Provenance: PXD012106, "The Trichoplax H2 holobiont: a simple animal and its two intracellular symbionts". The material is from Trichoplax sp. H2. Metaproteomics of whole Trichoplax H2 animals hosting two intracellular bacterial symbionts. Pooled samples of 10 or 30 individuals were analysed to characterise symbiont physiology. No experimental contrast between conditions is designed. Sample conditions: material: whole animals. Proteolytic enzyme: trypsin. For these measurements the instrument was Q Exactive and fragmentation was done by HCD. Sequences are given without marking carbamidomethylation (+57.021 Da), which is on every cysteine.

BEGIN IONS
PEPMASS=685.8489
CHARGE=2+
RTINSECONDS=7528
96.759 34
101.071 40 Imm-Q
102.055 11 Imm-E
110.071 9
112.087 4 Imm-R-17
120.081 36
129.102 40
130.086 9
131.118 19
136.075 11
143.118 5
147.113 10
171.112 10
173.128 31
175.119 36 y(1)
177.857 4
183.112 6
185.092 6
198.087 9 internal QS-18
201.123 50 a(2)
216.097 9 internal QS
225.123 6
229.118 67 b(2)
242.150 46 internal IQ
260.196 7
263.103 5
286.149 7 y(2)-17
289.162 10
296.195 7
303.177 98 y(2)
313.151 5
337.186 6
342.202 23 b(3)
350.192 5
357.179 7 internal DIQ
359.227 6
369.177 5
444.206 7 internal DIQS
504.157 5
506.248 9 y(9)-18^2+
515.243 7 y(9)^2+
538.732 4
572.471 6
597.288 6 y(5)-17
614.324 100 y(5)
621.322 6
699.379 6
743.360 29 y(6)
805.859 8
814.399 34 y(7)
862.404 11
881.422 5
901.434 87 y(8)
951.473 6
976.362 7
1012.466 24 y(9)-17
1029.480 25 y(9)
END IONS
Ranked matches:
  IDIQSAEPVDQR	0.99
PTMs: none; Calculated mass: 1369.6838 Da; Intensity explained: 67%; Bonds covered: 8 of 11; Protein: Major vault protein (TRIADDRAFT_64160, B3S4E2); Protein positions: 632-643; Order not shown by the fragments: I1-D2, P8-D10